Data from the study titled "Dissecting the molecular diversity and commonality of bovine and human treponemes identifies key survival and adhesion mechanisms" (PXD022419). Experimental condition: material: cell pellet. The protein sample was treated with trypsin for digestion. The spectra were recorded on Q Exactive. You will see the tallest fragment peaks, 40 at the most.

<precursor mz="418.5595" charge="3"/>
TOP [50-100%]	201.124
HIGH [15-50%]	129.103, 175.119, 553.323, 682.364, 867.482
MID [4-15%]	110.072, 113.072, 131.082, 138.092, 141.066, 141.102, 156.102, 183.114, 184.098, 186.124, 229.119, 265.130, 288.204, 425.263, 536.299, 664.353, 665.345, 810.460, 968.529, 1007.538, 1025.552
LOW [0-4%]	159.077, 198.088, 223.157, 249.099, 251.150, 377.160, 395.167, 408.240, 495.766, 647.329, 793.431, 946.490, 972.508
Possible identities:
1. DLGTGKEQHIR	99%
Modifications: none; Error: +3.4 ppm; Backbone bonds with an ion: 9 of 10; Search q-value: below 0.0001; Observed mass: 1252.657 Da
Peak assignments: 110.07 immonium H; 131.08 int. GT-CO; 141.07 int. GT-H2O; 159.08 int. GT; 175.12 y1; 186.12 int. GK; 201.12 a2; 223.16 int. HI-CO; 229.12 b2; 251.15 int. HI; 288.20 y2; 377.16 int. EQH-H2O; 395.17 int. EQH; 408.24 y3-NH3; 425.26 y3; 536.30 y4-NH3; 553.32 y4; 664.35 y5-H2O; 665.35 y5-NH3; 682.36 y5; 793.43 y6-NH3; 810.46 y6; 867.48 y7; 968.53 y8; 1007.54 y9-H2O; 1025.55 y9